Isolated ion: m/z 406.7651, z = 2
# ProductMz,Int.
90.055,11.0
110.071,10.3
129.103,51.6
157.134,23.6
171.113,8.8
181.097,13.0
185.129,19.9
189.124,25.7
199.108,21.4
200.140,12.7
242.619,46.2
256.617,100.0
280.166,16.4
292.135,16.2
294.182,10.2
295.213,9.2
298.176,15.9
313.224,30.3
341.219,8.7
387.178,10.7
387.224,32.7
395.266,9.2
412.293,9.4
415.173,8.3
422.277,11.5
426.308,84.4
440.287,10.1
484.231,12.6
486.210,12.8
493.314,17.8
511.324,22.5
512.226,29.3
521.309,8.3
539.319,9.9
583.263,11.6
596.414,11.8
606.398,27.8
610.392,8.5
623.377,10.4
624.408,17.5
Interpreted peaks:
90.055  y1
189.124  y2
387.224  y4
185.129  b2
313.224  b3
426.308  b4
624.408  b6
171.113  y2-H2O
610.392  y6-H2O
341.219  y7-H2O++
295.213  b3-H2O
606.398  b6-H2O
157.134  a2
596.414  a6
280.166  int(PTV-H2O)
298.176  int(PTV)
440.287  int(KLPT)
Putative peptide: LAKLPTVA [99%]
Calculated monoisotopic mass: 811.5167 Da
Mass error: -1.3 ppm
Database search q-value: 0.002
From protein: Probable citrate synthase, mitochondrial (cts-1, P34575)
Position in protein: 208-215
Organism: Caenorhabditis elegans
Precursor neutral mass: 811.516 Da

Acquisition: The sample was prepared from Caenorhabditis elegans. Conditions of this sample: strain: syp-4::ha(ie29); gfp::cosa-1(meIs8); genotype: HA-tagged SYP-4, GFP-tagged COSA-1; material: meiotic nuclei from germline; time: young adult (48 hours after L1); medium: peptone-enriched nematode growth medium with E. coli OP50; treatment: bait: anti-HA antibody (SYP-4::HA); extract: anti-HA immunoprecipitation, in-gel digestion. Digestion protease: chymotrypsin.